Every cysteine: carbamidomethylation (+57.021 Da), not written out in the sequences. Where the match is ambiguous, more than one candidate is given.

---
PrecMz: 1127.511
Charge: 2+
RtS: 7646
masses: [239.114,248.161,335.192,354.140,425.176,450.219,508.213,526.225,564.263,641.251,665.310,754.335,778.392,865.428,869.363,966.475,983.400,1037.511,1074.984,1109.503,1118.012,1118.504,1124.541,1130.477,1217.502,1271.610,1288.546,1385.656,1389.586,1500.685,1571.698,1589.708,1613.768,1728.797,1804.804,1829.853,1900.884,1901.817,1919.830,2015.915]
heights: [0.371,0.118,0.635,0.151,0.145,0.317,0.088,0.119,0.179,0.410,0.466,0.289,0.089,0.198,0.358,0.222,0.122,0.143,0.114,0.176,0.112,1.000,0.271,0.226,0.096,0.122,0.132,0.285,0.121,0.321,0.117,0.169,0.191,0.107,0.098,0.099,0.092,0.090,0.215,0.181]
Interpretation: HTDATDIDNFSATSITNN[+0.9840]STK
Match confidence: almost certain, 99%
Mods: deamidation on N18
Formula: C92H144N26O40
Calculated monoisotopic mass: 2253.0033 Da
Matched intensity: 95%
Neutral mass: 2253.007 Da
Residues whose order the peaks leave open: H1-T2, T20-K21
Peak labels:
ion	m/z
y2	248.161
y3	335.192
y4	450.219
y5	564.263
y6	665.310
y7	778.392
y8	865.428
y9	966.475
y10	1037.511
y11	1124.541
y12	1271.610
y13	1385.656
y14	1500.685
y15	1613.768
y16	1728.797
y17	1829.853
y18	1900.884
y19	2015.915
b2	239.114
b3	354.140
b4	425.176
b5	526.225
b6	641.251
b7	754.335
b8	869.363
b9	983.400
b10	1130.477
b11	1217.502
b12	1288.546
b13	1389.586
b15	1589.708
b17	1804.804
b18	1919.830
b5-H2O	508.213
b15-H2O	1571.698
b18-H2O	1901.817
prec-H2O^2	1118.504

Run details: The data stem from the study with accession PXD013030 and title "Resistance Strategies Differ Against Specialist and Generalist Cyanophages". The sample: organism: Synechococcus; treatment: cyanophage infection. The protease here was trypsin. The spectra come from Q Exactive, and fragmentation was by HCD.